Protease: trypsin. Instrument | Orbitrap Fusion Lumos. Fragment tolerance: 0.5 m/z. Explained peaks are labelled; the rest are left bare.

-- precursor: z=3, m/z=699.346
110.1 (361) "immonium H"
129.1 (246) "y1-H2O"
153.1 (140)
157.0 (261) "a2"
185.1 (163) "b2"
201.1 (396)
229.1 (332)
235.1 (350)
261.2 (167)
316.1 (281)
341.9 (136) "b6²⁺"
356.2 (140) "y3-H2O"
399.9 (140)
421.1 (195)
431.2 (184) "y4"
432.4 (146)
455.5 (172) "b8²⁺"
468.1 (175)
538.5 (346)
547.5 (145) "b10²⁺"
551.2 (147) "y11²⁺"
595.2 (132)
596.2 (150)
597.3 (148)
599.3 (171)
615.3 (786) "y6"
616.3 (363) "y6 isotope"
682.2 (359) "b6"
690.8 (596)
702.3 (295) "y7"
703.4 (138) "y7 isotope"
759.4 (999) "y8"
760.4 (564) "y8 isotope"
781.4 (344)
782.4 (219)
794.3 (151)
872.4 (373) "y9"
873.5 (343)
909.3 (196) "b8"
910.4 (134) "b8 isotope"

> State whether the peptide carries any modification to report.
Nope.

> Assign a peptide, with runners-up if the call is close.
SPTMHQVQSPMLGSPSGNLK [0.99]

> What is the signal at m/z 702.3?
m/z 702.3 corresponds to y7, i.e. the last 7 residues (SPSGNLK), charge 1+.

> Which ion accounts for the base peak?
It is y8 at m/z 759.4: the last 8 residues (GSPSGNLK), charge 1+.